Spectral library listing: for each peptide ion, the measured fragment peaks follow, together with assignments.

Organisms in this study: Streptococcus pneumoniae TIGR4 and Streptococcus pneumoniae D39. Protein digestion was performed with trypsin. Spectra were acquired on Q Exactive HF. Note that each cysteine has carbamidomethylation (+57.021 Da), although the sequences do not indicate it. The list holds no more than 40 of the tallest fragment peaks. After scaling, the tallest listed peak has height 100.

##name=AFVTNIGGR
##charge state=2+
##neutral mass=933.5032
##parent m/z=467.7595
* 69.813 [5]
* 70.066 [13]
* 72.081 [70] [immonium V]
* 84.045 [8]
* 86.097 [14] [immonium L/I]
* 120.081 [66] [immonium F]
* 129.102 [9]
* 141.102 [7]
* 143.117 [24] [IG-28 internal]
* 147.114 [7]
* 155.081 [5]
* 169.099 [6]
* 171.113 [23] [IG internal]
* 173.128 [13] [VT-28 internal]
* 175.119 [14] [y(1)]
* 191.118 [100] [a(2)]
* 201.126 [11] [VT internal]
* 216.097 [7] [TN internal]
* 219.117 [63] [b(2)]
* 220.114 [8]
* 221.279 [12]
* 254.154 [7]
* 262.140 [6]
* 270.155 [15]
* 286.152 [9]
* 289.162 [21] [y(3)]
* 402.249 [15] [y(4)]
* 516.286 [24] [y(5)]
* 617.339 [35] [y(6)]
* 716.404 [28] [y(7)]
//
Match confidence: 99%